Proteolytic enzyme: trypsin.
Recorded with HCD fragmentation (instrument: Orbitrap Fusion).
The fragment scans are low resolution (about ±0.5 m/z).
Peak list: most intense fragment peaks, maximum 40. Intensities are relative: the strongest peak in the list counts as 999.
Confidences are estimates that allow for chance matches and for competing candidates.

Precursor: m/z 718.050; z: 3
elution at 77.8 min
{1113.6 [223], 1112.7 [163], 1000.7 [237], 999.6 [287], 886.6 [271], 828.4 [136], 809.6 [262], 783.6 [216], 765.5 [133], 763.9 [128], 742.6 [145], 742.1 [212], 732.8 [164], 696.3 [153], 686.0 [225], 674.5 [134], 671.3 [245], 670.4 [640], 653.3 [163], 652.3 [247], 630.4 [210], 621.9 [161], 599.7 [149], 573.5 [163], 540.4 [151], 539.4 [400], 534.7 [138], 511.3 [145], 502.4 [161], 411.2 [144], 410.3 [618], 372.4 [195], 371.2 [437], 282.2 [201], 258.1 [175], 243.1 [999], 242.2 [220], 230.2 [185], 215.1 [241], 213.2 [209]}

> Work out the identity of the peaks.
502.4 is y4 | 573.5 is y5 | 670.4 is y6 | 783.6 is y7 | 230.2 is b2 | 674.5 is b6 | 886.6 is b8 | 999.6 is b9 | 1112.7 is b10 | 742.1 is b13++ | 765.5 is y7-H2O | 213.2 is b2-NH3 | 671.3 is y6 13C

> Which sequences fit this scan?
TKDLDTPDLLEQLPALQEL
Estimated confidence: 99%

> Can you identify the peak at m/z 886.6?
Peak m/z 886.6 -> b8: the first 8 residues (TKDLDTPD), charge 1+.

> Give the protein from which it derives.
Putative clathrin assembly protein At5g35200 (At5g35200, Q9LHS0), residues 173 to 191 (not unique: other genes encoding it, 2).

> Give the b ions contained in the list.
b2, b6, b8, b9, b10 and b13.